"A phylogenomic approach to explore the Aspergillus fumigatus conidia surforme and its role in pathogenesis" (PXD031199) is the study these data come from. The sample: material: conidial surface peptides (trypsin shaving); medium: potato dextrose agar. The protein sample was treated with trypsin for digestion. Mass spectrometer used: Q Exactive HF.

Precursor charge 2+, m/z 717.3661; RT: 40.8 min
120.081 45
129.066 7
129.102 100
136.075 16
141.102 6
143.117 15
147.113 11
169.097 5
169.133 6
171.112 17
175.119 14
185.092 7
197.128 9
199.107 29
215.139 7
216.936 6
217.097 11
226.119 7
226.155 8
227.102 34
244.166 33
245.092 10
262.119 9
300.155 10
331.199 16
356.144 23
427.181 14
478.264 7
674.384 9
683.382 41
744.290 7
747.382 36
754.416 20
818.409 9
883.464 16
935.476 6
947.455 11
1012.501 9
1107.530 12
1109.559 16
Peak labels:
mz,ion
147.11,y1
244.17,y2
331.20,y3
478.26,y4
674.38,y6
935.48,y9
1107.53,y11
199.11,b2
129.10,y1-H2O
226.16,y2-H2O
171.11,a2
120.08,immonium F
Top hit: (+27.99)-GIKGDSSSPVFSPK
How sure: 70%
Not ruled out: GIK(+27.99)GDSSSPVFSPK - 10%
Localization is not certain.
Precursor neutral mass: 1432.718 Da